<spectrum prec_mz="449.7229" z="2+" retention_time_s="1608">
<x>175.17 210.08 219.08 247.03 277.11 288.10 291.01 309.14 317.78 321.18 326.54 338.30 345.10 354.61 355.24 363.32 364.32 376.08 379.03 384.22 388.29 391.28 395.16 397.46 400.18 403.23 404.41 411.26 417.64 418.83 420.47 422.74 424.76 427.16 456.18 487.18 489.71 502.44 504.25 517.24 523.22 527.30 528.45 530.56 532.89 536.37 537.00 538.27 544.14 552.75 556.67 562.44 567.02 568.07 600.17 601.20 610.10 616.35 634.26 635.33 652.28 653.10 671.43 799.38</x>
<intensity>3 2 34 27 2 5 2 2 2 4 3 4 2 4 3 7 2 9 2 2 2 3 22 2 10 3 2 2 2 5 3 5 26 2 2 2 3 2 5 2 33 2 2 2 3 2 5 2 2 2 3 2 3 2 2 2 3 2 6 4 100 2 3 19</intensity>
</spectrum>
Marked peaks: y1 +R at 175.17, y3 +GY at 395.16, y4 +Q at 523.22, y5 +E at 652.28, y6 +F at 799.38, y6(2+) at 400.18, b2 +VF at 247.03, b3 +E at 376.08, b4 +Q at 504.25, y2-NH3 at 321.18, y5-H2O at 634.26, b4-NH3 at 487.18, b5-NH3 at 544.14, a2 at 219.08, y5 13C at 653.10
Leading candidate: VFEQGYR (confidence 99%)
Modifications: none; Chemical formula: C41H59N11O12; Error: -3.6 ppm; Order taken from the database: G5-Y6

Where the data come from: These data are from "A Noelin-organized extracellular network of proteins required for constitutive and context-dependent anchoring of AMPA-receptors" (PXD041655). Species listed for the study: Mus musculus and Rattus norvegicus. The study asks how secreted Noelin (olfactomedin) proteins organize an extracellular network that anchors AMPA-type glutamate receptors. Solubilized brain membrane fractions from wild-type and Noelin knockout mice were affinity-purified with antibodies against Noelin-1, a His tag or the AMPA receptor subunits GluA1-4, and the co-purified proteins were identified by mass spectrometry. The sample: method: Orbitrap Elite, nanoLC-MS/MS, CID top-10, positive; genotype: wild type; treatment: affinity purification with anti-GluA1-4 antibody mix. Digestion protease: trypsin. Spectra were acquired by CID fragmentation. Fragment m/z values are accurate only to about 0.5.